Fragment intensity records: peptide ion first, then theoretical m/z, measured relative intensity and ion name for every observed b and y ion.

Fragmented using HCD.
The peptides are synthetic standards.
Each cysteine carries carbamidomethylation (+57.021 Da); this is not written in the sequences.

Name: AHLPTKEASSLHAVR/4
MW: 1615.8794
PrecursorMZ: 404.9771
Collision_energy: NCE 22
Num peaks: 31
175.119 3 y1
209.103 49 b2
241.645 20 y4^2
274.187 6 y2
298.187 1 y5^2
322.187 45 b3
323.842 1 y9^3
324.695 2 b6^2
341.703 5 y6^2
345.224 36 y3
366.540 11 y10^3
385.219 24 y7^2
389.216 12 b7^2
400.223 4 y11^3
420.738 41 y8^2
424.735 2 b8^2
424.895 21 b12^3
432.574 70 y12^3
448.574 2 b13^3
470.268 100 y13^3
482.283 17 y4
485.259 53 y9^2
511.767 3 b10^2
515.955 12 y14^3
520.288 16 b5
549.307 11 y10^2
568.309 6 b11^2
599.831 5 y11^2
648.383 10 b6
682.399 1 y6
769.432 5 y7

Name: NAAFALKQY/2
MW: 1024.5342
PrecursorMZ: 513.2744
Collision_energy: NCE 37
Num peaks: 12
182.081 21 y1
186.087 100 b2
257.124 56 b3
310.140 22 y2
404.193 7 b4
438.235 49 y3
475.230 5 b5
551.319 14 y4
622.356 13 y5
769.424 8 y6
840.461 4 y7
844.468 3 b8

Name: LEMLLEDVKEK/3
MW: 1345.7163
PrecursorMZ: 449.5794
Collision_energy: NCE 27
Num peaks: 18
147.113 8 y1
243.134 85 b2
252.163 14 y4^2
276.155 7 y2
309.676 3 y5^2
374.174 21 b3
404.250 15 y3
430.740 35 y7^2
487.282 42 y8^2
503.319 16 y4
552.802 100 y9^2
600.343 4 b5
617.323 38 y10^2
618.346 37 y5
729.385 8 b6
747.388 64 y6
860.472 82 y7
973.556 25 y8

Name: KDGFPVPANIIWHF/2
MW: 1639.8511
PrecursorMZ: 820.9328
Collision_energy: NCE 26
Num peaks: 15
166.086 18 y1
244.129 27 b2
303.145 73 y2
448.219 55 b4
489.224 36 y3
602.309 9 y4
644.340 64 b6
670.861 18 y11^2
738.393 100 b13^2
812.430 45 b8
997.525 64 y8
1039.557 9 b10
1152.641 27 b11
1193.647 64 y10
1338.720 36 b12

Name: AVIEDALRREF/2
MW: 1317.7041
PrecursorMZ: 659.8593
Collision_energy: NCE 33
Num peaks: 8
171.113 38 b2
284.197 12 b3
396.230 100 y6^2
451.230 12 y3
453.743 25 y7^2
512.799 12 b9^2
574.807 12 y9^2
577.320 19 b10^2

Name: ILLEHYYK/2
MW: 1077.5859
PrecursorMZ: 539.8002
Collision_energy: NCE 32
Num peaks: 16
147.113 14 y1
227.175 54 b2
305.653 2 y4^2
310.176 10 y2
340.259 3 b3
370.174 1 y5^2
426.716 18 y6^2
473.239 23 y3
483.258 28 y7^2
606.361 3 b5
610.298 34 y4
739.341 33 y5
769.424 4 b6
852.425 100 y6
932.488 2 b7
965.509 39 y7

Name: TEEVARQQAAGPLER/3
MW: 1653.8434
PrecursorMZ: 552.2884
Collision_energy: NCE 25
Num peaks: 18
231.098 28 b2
257.653 3 y4^2
360.140 10 b3
459.209 3 b4
471.736 6 b8^2
507.254 7 b9^2
514.298 4 y4
542.773 2 b10^2
563.310 6 y10^2
571.320 13 y5
598.828 25 y11^2
642.357 14 y6
648.363 26 y12^2
686.347 1 b6
712.884 100 y13^2
713.394 75 y7
777.405 7 y14^2
814.405 2 b7

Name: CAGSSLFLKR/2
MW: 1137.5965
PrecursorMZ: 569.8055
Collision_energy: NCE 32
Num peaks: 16
175.119 34 y1
232.075 37 b2
289.096 24 b3
303.214 8 y2
376.129 4 b4
382.245 1 y6^2
416.298 12 y3
425.761 4 y7^2
454.272 12 y8^2
489.790 11 y9^2
563.366 23 y4
676.450 16 y5
763.482 27 y6
850.515 22 y7
907.536 100 y8
978.573 19 y9

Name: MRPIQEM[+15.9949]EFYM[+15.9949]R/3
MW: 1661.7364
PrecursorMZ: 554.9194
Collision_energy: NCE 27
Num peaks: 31
175.119 15 y1
243.112 5 y3^2
249.646 2 b4^2
288.149 58 b2
313.676 33 b5^2
316.647 13 y4^2
322.154 22 y2
378.197 35 b6^2
381.168 2 y5^2
385.202 2 b3
451.715 36 b7^2
454.686 23 y6^2
485.218 100 y3
498.286 80 b4
516.236 23 b8^2
519.207 3 y7^2
583.236 3 y8^2
589.770 6 b9^2
626.344 83 b5
632.286 89 y4
671.302 2 b10^2
688.305 23 y10^2
755.387 75 b6
761.329 91 y5
766.355 9 y11^2
902.422 13 b7
908.364 27 y6
1031.465 19 b8
1037.407 23 y7
1165.465 3 y8
1178.533 2 b9

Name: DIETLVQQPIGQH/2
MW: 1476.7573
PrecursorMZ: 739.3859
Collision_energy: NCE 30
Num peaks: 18
156.077 18 y1
229.118 41 b2
284.135 3 y2
341.157 34 y3
358.161 21 b3
454.241 6 y4
459.209 29 b4
510.285 2 y9^2
551.294 100 y5
560.809 3 y10^2
572.293 15 b5
671.361 8 b6
679.352 12 y6
807.411 21 y7
906.479 51 y8
1019.563 15 y9
1120.611 17 y10
1249.654 5 y11